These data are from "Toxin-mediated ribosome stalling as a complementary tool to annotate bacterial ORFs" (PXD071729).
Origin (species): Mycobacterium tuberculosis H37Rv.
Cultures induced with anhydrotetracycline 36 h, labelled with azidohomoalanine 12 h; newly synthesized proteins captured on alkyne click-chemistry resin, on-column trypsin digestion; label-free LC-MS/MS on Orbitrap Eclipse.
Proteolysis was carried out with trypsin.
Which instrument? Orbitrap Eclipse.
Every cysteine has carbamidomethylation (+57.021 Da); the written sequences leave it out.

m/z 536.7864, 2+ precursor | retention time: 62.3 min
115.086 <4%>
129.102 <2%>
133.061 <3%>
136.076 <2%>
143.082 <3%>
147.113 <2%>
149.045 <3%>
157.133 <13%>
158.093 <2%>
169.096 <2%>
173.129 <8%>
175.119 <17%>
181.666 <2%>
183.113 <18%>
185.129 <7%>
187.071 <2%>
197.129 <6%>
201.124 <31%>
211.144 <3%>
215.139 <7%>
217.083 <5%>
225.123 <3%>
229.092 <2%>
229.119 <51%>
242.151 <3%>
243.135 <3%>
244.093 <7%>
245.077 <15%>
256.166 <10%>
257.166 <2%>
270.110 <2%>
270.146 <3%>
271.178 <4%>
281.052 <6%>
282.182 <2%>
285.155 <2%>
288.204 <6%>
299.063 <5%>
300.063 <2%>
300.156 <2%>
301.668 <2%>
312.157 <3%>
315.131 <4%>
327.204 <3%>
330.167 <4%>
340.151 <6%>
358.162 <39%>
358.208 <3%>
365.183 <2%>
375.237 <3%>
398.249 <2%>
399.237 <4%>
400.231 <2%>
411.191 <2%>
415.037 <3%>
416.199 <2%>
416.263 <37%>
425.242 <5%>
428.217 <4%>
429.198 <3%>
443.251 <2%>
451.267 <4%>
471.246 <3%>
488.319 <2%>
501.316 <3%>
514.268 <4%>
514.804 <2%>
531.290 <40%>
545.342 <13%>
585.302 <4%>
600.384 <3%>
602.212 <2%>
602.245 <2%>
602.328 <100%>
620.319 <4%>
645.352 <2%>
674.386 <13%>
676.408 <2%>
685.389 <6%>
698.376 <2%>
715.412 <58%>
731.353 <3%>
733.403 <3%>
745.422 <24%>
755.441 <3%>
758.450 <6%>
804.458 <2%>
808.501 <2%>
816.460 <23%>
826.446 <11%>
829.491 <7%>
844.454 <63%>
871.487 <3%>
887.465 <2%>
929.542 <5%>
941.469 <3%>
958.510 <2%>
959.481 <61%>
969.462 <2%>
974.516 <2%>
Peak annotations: 157.13 -> LA-CO internal; 158.09 -> y1-NH3; 175.12 -> y1; 185.13 -> LA internal; 187.07 -> AD internal; 201.12 -> a2; 215.14 -> EL-CO internal; 217.08 -> DE-CO internal; 225.12 -> EL-H2O internal; 229.12 -> b2; 242.15 -> QL internal; 243.14 -> EL internal; 244.09 -> DQ internal; 245.08 -> DE internal; 271.18 -> y2-NH3; 288.20 -> y2; 300.16 -> LAD internal; 301.67 -> y5^2; 315.13 -> ADQ internal; 330.17 -> a3; 340.15 -> b3-H2O; 358.16 -> b3; 358.21 -> y6^2; 398.25 -> y3-H2O; 399.24 -> y3-NH3; 416.26 -> y3; 428.22 -> LADQ internal; 429.20 -> DELA internal; 443.25 -> a4; 471.25 -> b4; 514.27 -> y4-NH3; 531.29 -> y4; 585.30 -> y5-NH3; 602.33 -> y5; 715.41 -> y6; 826.45 -> y7-H2O; 844.45 -> y7; 941.47 -> y8-H2O; 959.48 -> y8
Interpretation: LDELADQLR
Estimated confidence: secure, 99%
Mass error: +2.1 ppm | Protein: Possible ketoacyl reductase (Rv1544, Q10782) | Position in protein: 46-54 | Precursor neutral mass: 1071.558 Da | Residues whose order the peaks leave open: none
Probable co-eluting peptide: AALAAEGITVR/2 at m/z 536.31, with 143.08 -> b2; 256.17 -> b3; 327.20 -> b4; 375.24 -> y3; 488.32 -> y4; 545.34 -> y5; 674.39 -> y6; 745.42 -> y7; 816.46 -> y8; 929.54 -> y9